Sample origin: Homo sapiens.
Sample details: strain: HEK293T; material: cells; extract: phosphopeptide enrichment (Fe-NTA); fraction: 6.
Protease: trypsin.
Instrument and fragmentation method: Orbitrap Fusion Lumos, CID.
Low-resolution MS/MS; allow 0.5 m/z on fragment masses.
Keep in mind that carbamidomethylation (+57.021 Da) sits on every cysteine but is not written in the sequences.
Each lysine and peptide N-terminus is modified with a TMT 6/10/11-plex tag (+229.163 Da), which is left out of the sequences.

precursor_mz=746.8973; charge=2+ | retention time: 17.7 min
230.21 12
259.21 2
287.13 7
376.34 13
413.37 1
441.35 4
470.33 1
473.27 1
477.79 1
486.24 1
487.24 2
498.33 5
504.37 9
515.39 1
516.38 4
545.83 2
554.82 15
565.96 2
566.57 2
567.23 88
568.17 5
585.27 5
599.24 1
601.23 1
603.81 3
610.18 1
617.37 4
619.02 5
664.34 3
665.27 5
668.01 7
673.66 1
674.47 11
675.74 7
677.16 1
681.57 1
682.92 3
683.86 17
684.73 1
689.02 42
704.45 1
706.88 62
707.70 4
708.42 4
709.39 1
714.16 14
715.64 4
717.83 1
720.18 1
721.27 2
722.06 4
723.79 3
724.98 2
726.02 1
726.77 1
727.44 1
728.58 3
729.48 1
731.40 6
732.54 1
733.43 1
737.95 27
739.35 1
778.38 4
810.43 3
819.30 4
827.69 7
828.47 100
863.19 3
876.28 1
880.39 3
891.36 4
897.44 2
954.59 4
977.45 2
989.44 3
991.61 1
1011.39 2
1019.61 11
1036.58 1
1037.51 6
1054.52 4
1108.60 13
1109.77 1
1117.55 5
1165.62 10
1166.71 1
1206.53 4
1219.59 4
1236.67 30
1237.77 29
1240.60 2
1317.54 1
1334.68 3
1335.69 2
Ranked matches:
1) GPGGS(+79.97)PGGLQK 99%
Calculated mass: 1491.7852 Da; Backbone bonds with an ion: 8 of 10; Protein: Protein phosphatase 1 regulatory subunit 14A (PPP1R14A, Q96A00); Location: 22-32; Protein's organism: Homo sapiens; Observed mass: 1491.780 Da; Order taken from the database: P2-G3, G4-S5
Fragment annotation: 376.34: y1 | 504.37: y2 | 617.37: y3 | 674.47: y4 | 731.40: y5 | 828.47: y6 | 1206.53: y10 | 603.81: y10^2 | 287.13: b1 | 441.35: b3 | 665.27: b5 | 819.30: b7 | 989.44: b9 | 1117.55: b10 | 897.44: y7-98 | 977.45: y7-18 | 954.59: y8-98 | 1108.60: y10-98 | 554.82: y10-98^2 | 567.23: b5-98 | 664.34: b6-98 | 778.38: b8-98 | 891.36: b9-98 | 1019.61: b10-98 | 737.95: precursor-18^2 | 568.17: b5-98+i | 732.54: y5+i | 1109.77: y10-98+i